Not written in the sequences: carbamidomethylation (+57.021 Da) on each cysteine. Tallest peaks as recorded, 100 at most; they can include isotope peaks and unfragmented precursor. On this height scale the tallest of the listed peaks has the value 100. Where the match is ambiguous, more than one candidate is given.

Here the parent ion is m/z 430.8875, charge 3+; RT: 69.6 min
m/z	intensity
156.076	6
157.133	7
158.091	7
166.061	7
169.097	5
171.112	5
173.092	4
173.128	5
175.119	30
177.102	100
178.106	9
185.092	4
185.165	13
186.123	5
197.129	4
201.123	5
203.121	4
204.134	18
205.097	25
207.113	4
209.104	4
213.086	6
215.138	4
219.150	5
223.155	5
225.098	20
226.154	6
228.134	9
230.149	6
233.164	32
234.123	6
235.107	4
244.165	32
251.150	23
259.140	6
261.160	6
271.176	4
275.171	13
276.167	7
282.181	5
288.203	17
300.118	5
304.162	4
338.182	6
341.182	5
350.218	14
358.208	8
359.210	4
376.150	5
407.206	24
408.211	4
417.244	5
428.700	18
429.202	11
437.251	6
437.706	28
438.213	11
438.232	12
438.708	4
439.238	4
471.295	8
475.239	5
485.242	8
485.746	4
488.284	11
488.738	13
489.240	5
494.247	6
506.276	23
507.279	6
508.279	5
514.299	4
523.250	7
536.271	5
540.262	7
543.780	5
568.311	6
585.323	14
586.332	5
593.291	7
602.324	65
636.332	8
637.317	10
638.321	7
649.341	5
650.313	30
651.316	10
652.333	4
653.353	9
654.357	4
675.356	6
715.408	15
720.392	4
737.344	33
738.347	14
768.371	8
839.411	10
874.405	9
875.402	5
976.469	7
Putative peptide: GFVLHSPDYAGK
Conf.: high
Other contenders: none close
Calculated mass: 1289.6404 Da
Precursor error: +0.2 ppm
Share of listed intensity explained: 39%
Backbone bonds with an ion: 8 of 11
Protein: UPF0301 protein SPO0296 (SPO0296, Q5LX84)
Residues: 79-90
Species: Ruegeria pomeroyi
Measured neutral mass: 1289.641 Da
Residues whose order the peaks leave open: G1-F2, P7-D8, G11-K12
Fragment annotation:
m/z 177.102: a2+
m/z 178.106: a2+ isotope
m/z 186.123: y2-H2O+
m/z 204.134: y2+
m/z 205.097: b2+
m/z 275.171: y3+
m/z 276.167: a3+
m/z 300.118: int SPD
m/z 304.162: b3+
m/z 338.182: int LHS
m/z 350.218: int VLH
m/z 376.150: int PDY
m/z 417.244: b4+
m/z 428.700: y8-H2O++
m/z 429.202: y8-H2O++ isotope
m/z 437.251: int VLHS
m/z 437.706: y8++
m/z 438.232: y4+
m/z 439.238: y4+ isotope
m/z 485.242: y9-H2O++
m/z 485.746: y9-H2O++ isotope
m/z 494.247: y9++
m/z 543.780: y10++
m/z 650.313: y6+
m/z 651.316: y6+ isotope
m/z 737.344: y7+
m/z 738.347: y7+ isotope
m/z 874.405: y8+
m/z 875.402: y8+ isotope
Probable co-eluting peptide: FGATASLVHADLGGHNR (4+), giving y1+ 175.119, y5+ 540.262, y7+ 768.371, y8+ 839.411, y9+ 976.469

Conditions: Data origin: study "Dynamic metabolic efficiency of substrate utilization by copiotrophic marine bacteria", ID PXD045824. The study covers Alteromonas macleodii and Ruegeria pomeroyi DSS-3. Experimental condition: strain: DSS-3; material: cells; medium: acetate. Proteins were proteolysed with trypsin. For these measurements the instrument was Orbitrap Fusion.